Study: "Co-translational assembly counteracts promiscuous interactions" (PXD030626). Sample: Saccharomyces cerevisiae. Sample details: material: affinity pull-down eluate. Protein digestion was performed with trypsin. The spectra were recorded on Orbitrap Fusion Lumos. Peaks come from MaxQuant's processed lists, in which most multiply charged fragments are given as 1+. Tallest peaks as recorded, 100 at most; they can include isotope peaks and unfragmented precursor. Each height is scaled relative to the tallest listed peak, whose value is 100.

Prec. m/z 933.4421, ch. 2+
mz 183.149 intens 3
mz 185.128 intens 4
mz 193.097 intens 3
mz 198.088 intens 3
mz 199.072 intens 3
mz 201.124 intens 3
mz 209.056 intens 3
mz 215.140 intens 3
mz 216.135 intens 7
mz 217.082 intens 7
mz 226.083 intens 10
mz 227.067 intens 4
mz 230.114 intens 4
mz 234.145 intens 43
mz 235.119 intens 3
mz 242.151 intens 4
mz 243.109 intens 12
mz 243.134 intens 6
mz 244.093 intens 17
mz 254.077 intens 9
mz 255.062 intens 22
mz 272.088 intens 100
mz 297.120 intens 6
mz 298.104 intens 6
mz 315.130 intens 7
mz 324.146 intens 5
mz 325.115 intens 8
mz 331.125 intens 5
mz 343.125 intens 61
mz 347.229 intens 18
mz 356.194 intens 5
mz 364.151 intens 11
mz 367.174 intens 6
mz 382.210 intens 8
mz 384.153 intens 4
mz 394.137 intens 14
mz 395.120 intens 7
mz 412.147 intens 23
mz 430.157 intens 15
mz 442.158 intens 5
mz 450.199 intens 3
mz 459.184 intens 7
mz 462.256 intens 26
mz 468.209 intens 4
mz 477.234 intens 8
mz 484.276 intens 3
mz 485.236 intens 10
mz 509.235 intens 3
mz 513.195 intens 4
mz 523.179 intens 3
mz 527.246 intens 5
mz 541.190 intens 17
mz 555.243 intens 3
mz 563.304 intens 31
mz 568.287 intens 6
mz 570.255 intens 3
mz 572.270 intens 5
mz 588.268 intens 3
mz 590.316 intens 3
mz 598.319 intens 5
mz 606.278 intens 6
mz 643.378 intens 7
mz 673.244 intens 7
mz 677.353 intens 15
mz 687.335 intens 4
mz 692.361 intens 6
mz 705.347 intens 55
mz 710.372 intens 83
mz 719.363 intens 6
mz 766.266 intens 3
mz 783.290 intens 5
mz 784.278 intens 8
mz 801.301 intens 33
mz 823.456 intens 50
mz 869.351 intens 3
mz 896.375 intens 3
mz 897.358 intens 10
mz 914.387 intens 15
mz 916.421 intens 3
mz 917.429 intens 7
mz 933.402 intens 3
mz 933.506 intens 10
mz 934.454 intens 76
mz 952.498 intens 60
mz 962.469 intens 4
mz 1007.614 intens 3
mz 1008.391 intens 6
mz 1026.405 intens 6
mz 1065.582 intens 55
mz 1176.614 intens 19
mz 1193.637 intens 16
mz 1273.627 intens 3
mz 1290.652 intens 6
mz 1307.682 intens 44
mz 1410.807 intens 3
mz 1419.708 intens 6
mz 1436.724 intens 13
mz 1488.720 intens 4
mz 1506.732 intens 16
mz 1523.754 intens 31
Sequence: [Formyl]-NEASENQLEIFTDISK
Estimated confidence: 70%
Runners-up: other (30%)
Peak identities:
  234.145 y2
  347.229 y3
  462.256 y4
  563.304 y5
  710.372 y6
  823.456 y7
  952.498 y8
  1065.582 y9
  1193.637 y10
  1307.682 y11
  1436.724 y12
  1523.754 y13
  272.088 b2
  343.125 b3
  430.157 b4
  673.244 b6
  801.301 b7
  914.387 b8
  216.135 y2-H2O
  692.361 y6-H2O
  1176.614 y10-NH3
  1290.652 y11-NH3
  1419.708 y12-NH3
  1506.732 y13-NH3
  254.077 b2-H2O
  255.062 b2-NH3
  325.115 b3-H2O
  412.147 b4-H2O
  541.190 b5-H2O
  783.290 b7-H2O
  784.278 b7-NH3
  896.375 b8-H2O
  897.358 b8-NH3
  1026.405 b9-NH3
  244.093 a2
  315.130 a3
  199.072 internal SE-H2O
  201.124 internal IS
  215.140 internal LE-CO
  217.082 internal SE
  242.151 internal QL
  243.109 internal NQ
  243.134 internal LE
  331.125 internal SEN
  356.194 internal NQL
  364.151 internal FTD
  459.184 internal SENQ
  477.234 internal IFTD
  484.276 internal QLEI
  485.236 internal ENQL